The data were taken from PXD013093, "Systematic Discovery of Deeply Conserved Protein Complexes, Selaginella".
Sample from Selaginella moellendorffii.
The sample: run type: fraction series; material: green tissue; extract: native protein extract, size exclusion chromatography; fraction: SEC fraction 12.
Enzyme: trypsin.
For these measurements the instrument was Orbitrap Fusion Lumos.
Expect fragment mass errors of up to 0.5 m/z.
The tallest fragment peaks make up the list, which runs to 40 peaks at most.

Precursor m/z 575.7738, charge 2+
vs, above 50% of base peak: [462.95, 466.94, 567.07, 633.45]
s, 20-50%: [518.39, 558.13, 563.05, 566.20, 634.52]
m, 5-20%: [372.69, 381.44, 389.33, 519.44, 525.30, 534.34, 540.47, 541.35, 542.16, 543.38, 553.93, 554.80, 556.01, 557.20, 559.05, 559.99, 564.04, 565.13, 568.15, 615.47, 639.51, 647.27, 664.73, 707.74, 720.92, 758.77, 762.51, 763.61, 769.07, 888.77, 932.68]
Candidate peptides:
- [-17.0265]-QDYKDEITR: more likely than not
Fragment matches: 633.45 -> y5, 462.95 -> y7 2+, 567.07 -> parent-H2O 2+, 518.39 -> y4, 634.52 -> y5 isotope, 519.44 -> y4 isotope, 762.51 -> b6, 615.47 -> y5-H2O or b5-H2O, 389.33 -> y3, 381.44 -> y6 2+